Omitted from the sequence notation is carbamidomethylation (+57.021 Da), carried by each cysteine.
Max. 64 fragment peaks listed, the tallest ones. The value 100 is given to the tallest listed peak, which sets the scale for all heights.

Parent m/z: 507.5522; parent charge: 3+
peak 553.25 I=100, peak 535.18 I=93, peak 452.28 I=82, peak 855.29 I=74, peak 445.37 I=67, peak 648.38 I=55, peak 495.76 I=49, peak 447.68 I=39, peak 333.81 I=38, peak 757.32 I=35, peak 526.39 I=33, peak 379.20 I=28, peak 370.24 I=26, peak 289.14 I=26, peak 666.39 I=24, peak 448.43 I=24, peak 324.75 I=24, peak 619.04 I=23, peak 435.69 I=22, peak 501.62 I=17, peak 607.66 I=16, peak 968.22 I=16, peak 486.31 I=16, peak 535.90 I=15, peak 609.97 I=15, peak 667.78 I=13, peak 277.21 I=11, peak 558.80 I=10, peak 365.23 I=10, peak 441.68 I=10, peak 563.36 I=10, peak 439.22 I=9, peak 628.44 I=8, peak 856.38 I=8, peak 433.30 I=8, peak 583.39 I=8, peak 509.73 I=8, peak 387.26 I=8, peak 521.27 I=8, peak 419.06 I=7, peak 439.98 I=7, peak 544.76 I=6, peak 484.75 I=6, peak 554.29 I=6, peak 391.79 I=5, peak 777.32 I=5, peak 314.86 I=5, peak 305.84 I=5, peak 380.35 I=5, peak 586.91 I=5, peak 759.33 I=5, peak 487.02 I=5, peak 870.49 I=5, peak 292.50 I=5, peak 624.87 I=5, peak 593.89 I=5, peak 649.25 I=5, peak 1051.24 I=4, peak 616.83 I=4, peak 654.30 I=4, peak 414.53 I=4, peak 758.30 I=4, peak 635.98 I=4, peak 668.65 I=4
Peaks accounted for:
* 289.14 = y2
* 452.28 = y3
* 553.25 = y4
* 277.21 = y4++
* 666.39 = y5
* 333.81 = y5++
* 387.26 = b4
* 855.29 = b8
* 968.22 = b9
* 484.75 = b9++
* 535.18 = b10++
* 616.83 = b11++
* 648.38 = y5-H2O
* 558.80 = y9-H2O++
* 667.78 = y11-H2O++
* 314.86 = b7-H3PO4++
* 757.32 = b8-H3PO4
* 379.20 = b8-H3PO4++
* 870.49 = b9-H3PO4
* 435.69 = b9-H3PO4++
* 486.31 = b10-H3PO4++
* 526.39 = b10-H2O++
* 607.66 = b11-H2O++
* 624.87 = b12-H3PO4++
* 501.62 = precursor-H2O+++
* 554.29 = y4 isotope
* 649.25 = y5-H2O isotope
* 758.30 = b8-H3PO4 isotope
* 856.38 = b8 isotope
Putative peptide: APAM[Oxidation]AS[Phospho]TELTYNR
P(correct): 0.90
Other contenders: APAM[Oxidation]AST[Phospho]ELTYNR (0.05)
Theoretical neutral mass: 1519.6378 Da
Bond coverage: 5 of 12
Observed mass: 1519.635 Da
Stretches of unproven order: A1-M4, A5-E8, N12-R13

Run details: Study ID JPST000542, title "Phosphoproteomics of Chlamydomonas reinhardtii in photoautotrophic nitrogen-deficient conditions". Sample conditions: organism: Chlamydomonas reinhardtii; material: cells; genotype: tar1-1 mutant; medium: photoautotrophic, nitrogen-deficient, air with 5% CO2. Digestion was done with trypsin. Which instrument? LTQ Orbitrap. Fragment tolerance: 0.5 m/z.